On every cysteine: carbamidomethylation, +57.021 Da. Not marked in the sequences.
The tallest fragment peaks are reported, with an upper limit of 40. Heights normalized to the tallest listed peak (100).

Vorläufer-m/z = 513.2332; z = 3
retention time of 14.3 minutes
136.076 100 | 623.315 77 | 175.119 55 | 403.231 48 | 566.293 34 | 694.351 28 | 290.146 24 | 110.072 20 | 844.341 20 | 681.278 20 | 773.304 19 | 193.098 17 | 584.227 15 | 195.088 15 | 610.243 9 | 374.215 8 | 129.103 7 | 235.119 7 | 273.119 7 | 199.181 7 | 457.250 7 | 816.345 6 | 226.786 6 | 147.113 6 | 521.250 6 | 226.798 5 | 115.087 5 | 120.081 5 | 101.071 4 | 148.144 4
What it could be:
1. YPHCTGGAAGYIDR: confident, 99%
PTMs: only the fixed ones | Precursor mass error: -0.1 ppm | Explained intensity: 77% | Taxon: Mus musculus | Stretches of unproven order: Y1-G7
Peak identities: 136.076: immonium Y; 623.315: y5; 175.119: y1; 403.231: y3; 566.293: y4; 694.351: y6; 290.146: y2; 110.072: immonium H; 844.341: b8; 773.304: b7; 610.243: int PHCTGG; 235.119: int PH; 273.119: y2-NH3; 816.345: a8

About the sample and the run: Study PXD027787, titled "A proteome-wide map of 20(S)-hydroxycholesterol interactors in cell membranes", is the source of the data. Sample organism: Mus musculus. Recorded for this sample: strain: NIH3T3; material: cell lysate; extract: biotinylated 20(S)-hydroxycholesterol probe pulldown. Proteins were proteolysed with trypsin. The data were collected using HCD fragmentation.